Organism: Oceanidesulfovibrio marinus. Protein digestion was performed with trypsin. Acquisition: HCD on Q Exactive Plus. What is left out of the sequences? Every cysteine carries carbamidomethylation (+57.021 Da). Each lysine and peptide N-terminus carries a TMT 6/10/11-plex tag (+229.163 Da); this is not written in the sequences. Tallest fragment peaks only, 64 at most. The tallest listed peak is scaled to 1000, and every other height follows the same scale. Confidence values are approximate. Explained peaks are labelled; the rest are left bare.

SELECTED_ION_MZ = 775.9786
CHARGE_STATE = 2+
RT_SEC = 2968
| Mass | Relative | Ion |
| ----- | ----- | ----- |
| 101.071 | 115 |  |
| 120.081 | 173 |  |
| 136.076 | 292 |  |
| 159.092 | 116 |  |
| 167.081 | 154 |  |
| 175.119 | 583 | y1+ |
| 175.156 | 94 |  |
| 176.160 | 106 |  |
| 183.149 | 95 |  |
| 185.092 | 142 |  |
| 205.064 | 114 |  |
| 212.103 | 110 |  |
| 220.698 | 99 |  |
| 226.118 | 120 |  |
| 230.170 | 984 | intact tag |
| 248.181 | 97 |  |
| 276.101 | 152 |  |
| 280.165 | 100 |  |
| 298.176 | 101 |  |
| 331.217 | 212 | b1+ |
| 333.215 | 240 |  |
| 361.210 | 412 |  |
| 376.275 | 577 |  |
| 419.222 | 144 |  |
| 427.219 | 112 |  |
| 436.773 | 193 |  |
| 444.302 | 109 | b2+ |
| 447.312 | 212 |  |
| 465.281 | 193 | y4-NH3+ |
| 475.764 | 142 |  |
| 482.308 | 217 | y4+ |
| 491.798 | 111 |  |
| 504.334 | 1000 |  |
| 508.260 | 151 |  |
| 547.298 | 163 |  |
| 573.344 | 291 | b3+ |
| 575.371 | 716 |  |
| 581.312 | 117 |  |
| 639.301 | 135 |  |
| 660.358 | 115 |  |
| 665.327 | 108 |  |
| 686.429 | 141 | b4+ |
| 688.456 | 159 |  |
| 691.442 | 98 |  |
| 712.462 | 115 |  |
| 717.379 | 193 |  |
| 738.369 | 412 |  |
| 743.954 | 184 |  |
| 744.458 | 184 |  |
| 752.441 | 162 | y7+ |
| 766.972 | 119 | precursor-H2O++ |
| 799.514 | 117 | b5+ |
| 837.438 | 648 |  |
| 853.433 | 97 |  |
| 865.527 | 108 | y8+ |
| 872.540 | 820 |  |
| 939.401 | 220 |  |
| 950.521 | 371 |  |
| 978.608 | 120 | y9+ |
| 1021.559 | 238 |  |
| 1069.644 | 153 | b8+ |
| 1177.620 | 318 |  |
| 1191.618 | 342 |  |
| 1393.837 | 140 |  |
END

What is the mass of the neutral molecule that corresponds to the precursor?
Mass (neutral) 1549.943 Da, computed as (m/z − 1.00728) × 2.

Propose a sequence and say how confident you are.
TLEILGVNPPLR
Probability: 99%

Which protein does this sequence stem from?
MarR family transcriptional regulator (DQK91_15515, A0A6P1ZE03), residues 8 to 19.